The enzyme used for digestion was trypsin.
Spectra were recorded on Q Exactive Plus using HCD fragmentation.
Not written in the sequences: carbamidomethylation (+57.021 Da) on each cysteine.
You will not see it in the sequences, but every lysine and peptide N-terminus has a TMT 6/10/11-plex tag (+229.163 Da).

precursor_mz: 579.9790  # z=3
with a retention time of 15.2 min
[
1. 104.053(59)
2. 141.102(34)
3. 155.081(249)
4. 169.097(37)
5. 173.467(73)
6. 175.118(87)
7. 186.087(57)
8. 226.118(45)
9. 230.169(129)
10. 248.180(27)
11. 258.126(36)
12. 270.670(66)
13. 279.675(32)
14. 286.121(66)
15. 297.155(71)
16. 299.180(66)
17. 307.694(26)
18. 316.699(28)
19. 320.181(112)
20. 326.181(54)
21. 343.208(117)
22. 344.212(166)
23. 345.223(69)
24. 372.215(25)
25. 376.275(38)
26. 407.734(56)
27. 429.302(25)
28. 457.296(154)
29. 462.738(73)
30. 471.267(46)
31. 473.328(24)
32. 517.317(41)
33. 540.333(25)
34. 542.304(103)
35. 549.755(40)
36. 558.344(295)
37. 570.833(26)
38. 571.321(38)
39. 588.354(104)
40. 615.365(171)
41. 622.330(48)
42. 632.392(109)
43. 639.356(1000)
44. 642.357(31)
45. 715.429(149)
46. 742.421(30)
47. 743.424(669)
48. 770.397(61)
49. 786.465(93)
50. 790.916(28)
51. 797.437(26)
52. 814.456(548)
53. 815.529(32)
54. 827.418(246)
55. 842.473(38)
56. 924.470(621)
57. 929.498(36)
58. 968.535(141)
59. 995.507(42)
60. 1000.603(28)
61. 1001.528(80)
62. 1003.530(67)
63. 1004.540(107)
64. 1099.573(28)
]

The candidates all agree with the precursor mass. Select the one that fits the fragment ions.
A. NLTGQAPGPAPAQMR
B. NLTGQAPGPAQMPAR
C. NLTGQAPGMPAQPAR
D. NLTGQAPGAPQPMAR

C fits best. Totals of matched b and y ions: 13 for A, 14 for B, 19 for C and 13 for D.

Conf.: 0.99
Ion assignments: 175.118: y1 +R | 343.208: y3 +PA | 471.267: y4 +Q | 542.304: y5 +A | 639.356: y6 +P | 320.181: y6^2 | 770.397: y7 +M | 827.418: y8 +G | 924.470: y9 +P | 462.738: y9^2 | 995.507: y10 +A | 344.212: b1 +N | 457.296: b2 +L | 558.344: b3 +T | 615.365: b4 +G | 743.424: b5 +Q | 814.456: b6 +A | 968.535: b8 +PG | 1099.573: b9 +M | 326.181: y3-NH3 | 622.330: y6-NH3 | 540.333: b3-H2O | 797.437: b6-NH3 | 429.302: a2 | 715.429: a5 | 786.465: a6 | 141.102: internal-AP-CO | 155.081: internal-PG | 169.097: internal-AP | 186.087: internal-GQ | 226.118: internal-QP | 286.121: internal-PGM | 297.155: internal-QAP | 104.053: imm. M | 230.169: cleaved tag